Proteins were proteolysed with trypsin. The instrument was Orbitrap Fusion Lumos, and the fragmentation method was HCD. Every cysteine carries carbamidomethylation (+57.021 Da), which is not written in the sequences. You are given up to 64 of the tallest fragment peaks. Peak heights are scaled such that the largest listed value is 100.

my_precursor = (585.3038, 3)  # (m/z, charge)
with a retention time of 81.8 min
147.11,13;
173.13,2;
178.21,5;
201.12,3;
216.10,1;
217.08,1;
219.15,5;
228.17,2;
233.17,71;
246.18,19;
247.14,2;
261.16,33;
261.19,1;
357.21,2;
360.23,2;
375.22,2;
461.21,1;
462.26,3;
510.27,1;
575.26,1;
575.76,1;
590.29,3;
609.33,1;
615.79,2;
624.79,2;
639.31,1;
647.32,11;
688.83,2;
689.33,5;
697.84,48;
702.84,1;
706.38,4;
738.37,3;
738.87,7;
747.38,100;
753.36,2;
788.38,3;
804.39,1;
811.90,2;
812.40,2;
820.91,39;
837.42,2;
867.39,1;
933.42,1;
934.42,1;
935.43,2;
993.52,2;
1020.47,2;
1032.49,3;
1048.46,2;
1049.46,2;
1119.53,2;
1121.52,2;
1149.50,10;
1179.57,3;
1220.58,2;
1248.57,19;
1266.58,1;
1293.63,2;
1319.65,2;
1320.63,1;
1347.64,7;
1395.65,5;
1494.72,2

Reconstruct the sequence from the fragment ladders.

The precursor ion at m/z 585.3038 carries charge 3+, so its neutral mass is 1752.890 Da.

y ions in order from the C-terminus, measured from water plus a proton (19.018):
y1 147.11: +128.09 = K
y2 246.18: +99.07 = V
y3 375.22: +129.04 = E
y4 462.26: +87.04 = S
y5 609.33: +147.07 = F
y6 706.38: +97.05 = P
y7 837.42: +131.04 = M
y8 993.52: +156.10 = R
y(n) 1293.63: +300.11 = a gap that fits H + Y, or N + W (order open)
Between the last y ion and the whole peptide (MH+): 460.27 = an unresolved gap

b-ion series, N-terminus onward, starting at 1.007 (a proton):
b2 261.16: +260.15 = a gap that fits F + L/I (order open)
b3 360.23: +99.07 = V

Given the precursor mass, the b ion at 360.23 and the y ion at 1293.63 break bonds that are 101.04 apart: T

Sequence with mass gaps: {260.15}VT{300.11}RMPFSEVK.

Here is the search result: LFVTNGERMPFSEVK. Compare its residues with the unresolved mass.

260.15 Da is LF, whose residues add up to 260.152.
300.11 Da is NGE, whose residues add up to 300.107.
Peptide mass: 1752.887 Da (calculated).

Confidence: 0.99
Explained peaks: 147.11: y1 | 246.18: y2 | 375.22: y3 | 462.26: y4 | 609.33: y5 | 706.38: y6 | 837.42: y7 | 993.52: y8 | 590.29: y10^2 | 1293.63: y11 | 647.32: y11^2 | 697.84: y12^2 | 747.38: y13^2 | 820.91: y14^2 | 261.16: b2 | 360.23: b3 | 228.17: y2-H2O | 357.21: y3-H2O | 688.83: y12-H2O^2 | 689.33: y12-NH3^2 | 738.37: y13-H2O^2 | 738.87: y13-NH3^2 | 811.90: y14-H2O^2 | 812.40: y14-NH3^2 | 233.17: a2 | 173.13: VT-CO internal | 201.12: VT internal | 216.10: TN internal | 217.08: SE internal | 219.15: FV-CO internal | 247.14: FV internal | 461.21: PFSE internal